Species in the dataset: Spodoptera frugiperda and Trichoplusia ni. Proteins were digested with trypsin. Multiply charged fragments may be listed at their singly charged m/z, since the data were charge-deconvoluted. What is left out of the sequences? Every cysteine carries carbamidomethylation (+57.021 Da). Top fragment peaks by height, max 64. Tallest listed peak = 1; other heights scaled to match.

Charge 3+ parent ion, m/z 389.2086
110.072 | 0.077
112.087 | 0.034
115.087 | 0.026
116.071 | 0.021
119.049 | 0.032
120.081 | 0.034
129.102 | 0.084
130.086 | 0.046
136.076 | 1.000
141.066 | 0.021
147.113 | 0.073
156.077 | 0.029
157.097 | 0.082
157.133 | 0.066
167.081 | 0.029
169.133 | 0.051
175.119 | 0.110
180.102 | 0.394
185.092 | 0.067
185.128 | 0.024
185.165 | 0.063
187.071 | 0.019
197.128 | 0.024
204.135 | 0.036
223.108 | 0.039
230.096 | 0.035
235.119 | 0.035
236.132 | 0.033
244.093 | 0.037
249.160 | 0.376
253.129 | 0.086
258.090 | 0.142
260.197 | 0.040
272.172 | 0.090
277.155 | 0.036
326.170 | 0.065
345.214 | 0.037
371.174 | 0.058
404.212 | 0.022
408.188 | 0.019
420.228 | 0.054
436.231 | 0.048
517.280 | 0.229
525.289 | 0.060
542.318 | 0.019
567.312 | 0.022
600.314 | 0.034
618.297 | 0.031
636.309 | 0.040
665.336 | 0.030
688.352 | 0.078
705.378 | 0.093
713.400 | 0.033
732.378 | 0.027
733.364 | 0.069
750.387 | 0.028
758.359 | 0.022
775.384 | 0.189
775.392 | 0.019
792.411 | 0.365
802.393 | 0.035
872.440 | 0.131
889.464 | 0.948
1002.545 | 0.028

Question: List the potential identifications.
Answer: YLPSYNRPR
Probability: 0.99
Competing matches: none in contention

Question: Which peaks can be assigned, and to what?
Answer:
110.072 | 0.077 unassigned
112.087 | 0.034 immonium R-17
115.087 | 0.026 unassigned
116.071 | 0.021 unassigned
119.049 | 0.032 unassigned
120.081 | 0.034 unassigned
129.102 | 0.084 unassigned
130.086 | 0.046 unassigned
136.076 | 1.000 immonium Y
141.066 | 0.021 unassigned
147.113 | 0.073 unassigned
156.077 | 0.029 unassigned
157.097 | 0.082 internal-PS-28
157.133 | 0.066 unassigned
167.081 | 0.029 internal-PS-18
169.133 | 0.051 unassigned
175.119 | 0.110 y1
180.102 | 0.394 unassigned
185.092 | 0.067 internal-PS
185.128 | 0.024 unassigned
185.165 | 0.063 unassigned
187.071 | 0.019 unassigned
197.128 | 0.024 unassigned
204.135 | 0.036 unassigned
223.108 | 0.039 unassigned
230.096 | 0.035 unassigned
235.119 | 0.035 unassigned
236.132 | 0.033 unassigned
244.093 | 0.037 unassigned
249.160 | 0.376 a2
253.129 | 0.086 unassigned
258.090 | 0.142 unassigned
260.197 | 0.040 unassigned
272.172 | 0.090 y2
277.155 | 0.036 b2
326.170 | 0.065 unassigned
345.214 | 0.037 unassigned
371.174 | 0.058 unassigned
404.212 | 0.022 unassigned
408.188 | 0.019 unassigned
420.228 | 0.054 unassigned
436.231 | 0.048 y7-18(2+)
517.280 | 0.229 unassigned
525.289 | 0.060 y4-17
542.318 | 0.019 y4
567.312 | 0.022 unassigned
600.314 | 0.034 unassigned
618.297 | 0.031 internal-PSYNR
636.309 | 0.040 unassigned
665.336 | 0.030 unassigned
688.352 | 0.078 y5-17
705.378 | 0.093 y5
713.400 | 0.033 unassigned
732.378 | 0.027 unassigned
733.364 | 0.069 unassigned
750.387 | 0.028 unassigned
758.359 | 0.022 unassigned
775.384 | 0.189 y6-17
775.392 | 0.019 unassigned
792.411 | 0.365 y6
802.393 | 0.035 unassigned
872.440 | 0.131 y7-17
889.464 | 0.948 y7
1002.545 | 0.028 y8

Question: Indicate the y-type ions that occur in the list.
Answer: y1, y2, y4, y5, y6, y7 and y8.